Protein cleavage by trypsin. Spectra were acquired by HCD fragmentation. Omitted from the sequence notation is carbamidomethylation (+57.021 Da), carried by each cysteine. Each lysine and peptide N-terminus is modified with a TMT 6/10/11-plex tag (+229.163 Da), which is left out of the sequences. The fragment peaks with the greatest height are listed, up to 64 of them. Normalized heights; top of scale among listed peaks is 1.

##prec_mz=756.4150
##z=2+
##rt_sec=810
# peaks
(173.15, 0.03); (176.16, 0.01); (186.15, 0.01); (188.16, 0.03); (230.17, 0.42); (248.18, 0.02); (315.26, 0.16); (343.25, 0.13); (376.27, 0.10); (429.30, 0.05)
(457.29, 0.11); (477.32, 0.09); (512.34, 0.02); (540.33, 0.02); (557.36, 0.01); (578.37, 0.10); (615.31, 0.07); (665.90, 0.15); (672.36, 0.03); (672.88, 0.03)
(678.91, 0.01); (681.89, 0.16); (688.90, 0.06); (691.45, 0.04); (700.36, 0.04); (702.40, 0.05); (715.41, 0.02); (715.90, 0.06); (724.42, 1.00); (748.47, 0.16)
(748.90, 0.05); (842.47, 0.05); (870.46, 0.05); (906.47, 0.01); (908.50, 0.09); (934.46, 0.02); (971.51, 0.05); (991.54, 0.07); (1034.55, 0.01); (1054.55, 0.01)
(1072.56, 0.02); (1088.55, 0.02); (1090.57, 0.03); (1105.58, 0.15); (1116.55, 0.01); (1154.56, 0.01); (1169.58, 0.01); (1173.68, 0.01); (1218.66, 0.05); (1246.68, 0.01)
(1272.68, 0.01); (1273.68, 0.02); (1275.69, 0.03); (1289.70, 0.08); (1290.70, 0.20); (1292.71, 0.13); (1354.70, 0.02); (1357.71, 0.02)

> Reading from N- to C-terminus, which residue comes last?
Lysine [K].

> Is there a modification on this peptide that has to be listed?
Yes, this peptide carries oxidation on M3.

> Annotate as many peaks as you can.
| m/z | ion |
|---|---|
| 376.27 | y1+ +K |
| 477.32 | y2+ +T |
| 578.37 | y3+ +T |
| 691.45 | y4+ +L |
| 748.47 | y5+ +G |
| 908.50 | y6+ +C |
| 1169.58 | y8+ +NM[Oxidation] |
| 343.25 | b1+ +I |
| 457.29 | b2+ +N |
| 934.46 | b6+ |
| 991.54 | y7-CH4SO+ |
| 1105.58 | y8-CH4SO+ |
| 540.33 | b3-CH4SO+ |
| 700.36 | b4-CH4SO+ |
| 870.46 | b6-CH4SO+ |
| 971.51 | b7-CH4SO+ |
| 1072.56 | b8-CH4SO+ |
| 315.26 | a1+ |
| 429.30 | a2+ |
| 906.47 | a6+ |
| 724.42 | p-CH4SO++ |
| 230.17 | tag ion |

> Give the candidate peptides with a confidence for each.
INM[Oxidation]CGLTTK (near certain, 99%)

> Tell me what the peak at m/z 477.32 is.
Ion: y2+. m/z: 477.32. Corresponds to the last 2 residues (TK), charge 1+.

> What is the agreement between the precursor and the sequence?
Calculation gives m/z 756.4199, hence an error of -6.5 ppm.

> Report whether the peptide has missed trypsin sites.
There are none.